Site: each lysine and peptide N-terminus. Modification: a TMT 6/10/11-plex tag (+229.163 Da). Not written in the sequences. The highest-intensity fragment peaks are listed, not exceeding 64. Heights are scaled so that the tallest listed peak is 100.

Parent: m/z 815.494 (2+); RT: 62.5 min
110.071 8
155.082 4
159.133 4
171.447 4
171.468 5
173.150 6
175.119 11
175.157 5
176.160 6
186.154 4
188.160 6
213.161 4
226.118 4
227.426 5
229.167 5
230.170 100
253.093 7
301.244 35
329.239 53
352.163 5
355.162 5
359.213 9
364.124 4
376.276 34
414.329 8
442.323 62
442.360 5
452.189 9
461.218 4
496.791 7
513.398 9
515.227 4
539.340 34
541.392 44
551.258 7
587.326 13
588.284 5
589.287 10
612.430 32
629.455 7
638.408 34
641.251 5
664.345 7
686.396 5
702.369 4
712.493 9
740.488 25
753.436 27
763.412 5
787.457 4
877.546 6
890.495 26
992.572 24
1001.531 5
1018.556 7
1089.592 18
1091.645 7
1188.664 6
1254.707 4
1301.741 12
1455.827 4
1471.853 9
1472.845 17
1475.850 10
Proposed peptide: VLVAQHDVYK [99%]
Chemical formula: C70[13C]8H126N16[15N]2O19; Monoisotopic mass: 1628.9656 Da; Share of listed intensity explained: 76%; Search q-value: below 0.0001; Protein match: Electron transfer flavoprotein subunit alpha, mitochondrial (ETFA, P13804); Organism: Homo sapiens; Measured neutral mass: 1628.973 Da
Fragment assignments: 110.071: immonium H, 213.161: internal LV, 230.170: intact tag, 253.093: internal HD, 301.244: a1+, 329.239: b1+, 352.163: internal HDV, 376.276: y1+, 414.329: a2+, 442.323: b2+, 452.189: internal AQHD, 496.791: b7++, 513.398: a3+, 515.227: internal HDVY, 539.340: y2+, 541.392: b3+, 612.430: b4+, 638.408: y3+, 712.493: a5+, 740.488: b5+, 753.436: y4+, 877.546: b6+, 890.495: y5+, 992.572: b7+, 1001.531: y6-NH3+, 1018.556: y6+, 1089.592: y7+, 1091.645: b8+, 1188.664: y8+, 1254.707: b9+, 1301.741: y9+

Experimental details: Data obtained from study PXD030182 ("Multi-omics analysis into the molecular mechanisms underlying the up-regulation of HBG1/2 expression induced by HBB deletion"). This one is from Homo sapiens. Sample details: strain: HUDEP2; material: cells; mixed conditions: wild type and HBB knockout. Protease: trypsin. The spectra come from LTQ Orbitrap, and fragmentation was by HCD.